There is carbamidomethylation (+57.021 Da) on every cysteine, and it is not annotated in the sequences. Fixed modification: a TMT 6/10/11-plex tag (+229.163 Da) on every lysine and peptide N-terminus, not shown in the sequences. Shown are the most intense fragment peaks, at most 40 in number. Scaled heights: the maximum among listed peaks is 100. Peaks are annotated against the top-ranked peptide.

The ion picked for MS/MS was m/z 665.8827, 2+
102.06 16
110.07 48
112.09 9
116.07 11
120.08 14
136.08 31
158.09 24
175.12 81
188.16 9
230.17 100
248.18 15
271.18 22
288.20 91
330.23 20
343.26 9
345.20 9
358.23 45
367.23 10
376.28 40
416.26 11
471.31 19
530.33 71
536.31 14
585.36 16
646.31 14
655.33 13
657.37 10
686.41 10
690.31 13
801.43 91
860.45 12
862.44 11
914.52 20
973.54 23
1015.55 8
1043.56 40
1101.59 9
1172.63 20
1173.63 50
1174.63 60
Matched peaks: y1 (175.12), y2 (288.20), y4 (530.33), y7 (860.45), y8 (973.54), b1 (358.23), b2 (471.31), b3 (585.36), b4 (686.41), b5 (801.43), b6 (914.52), b7 (1043.56), y1-NH3 (158.09), y2-NH3 (271.18), a1 (330.23), prec-NH3^2 (657.37), E immonium (102.06), R-NH3 immonium (112.09), tag ion (230.17)
Call: QLNTDLELR
Estimated probability: 0.99
Modifications: only the fixed ones; Elemental formula: C54[13C]4H100N15[15N]O19; Calculated monoisotopic mass: 1329.7455 Da; Mass error: +4.0 ppm; Share of listed intensity explained: 63%; Bonds covered: 8 of 8; Organism: Homo sapiens; Order taken from the database: none

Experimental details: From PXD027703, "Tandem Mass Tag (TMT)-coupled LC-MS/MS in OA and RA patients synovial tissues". The specimen is from Homo sapiens. Conditions of this sample: run type: fraction series; material: synovial tissue; mixed groups: rheumatoid arthritis pools and osteoarthritis pools; extract: high pH reversed-phase peptide fraction. The proteins were cleaved with trypsin. The instrument was Q Exactive, and the fragmentation method was HCD.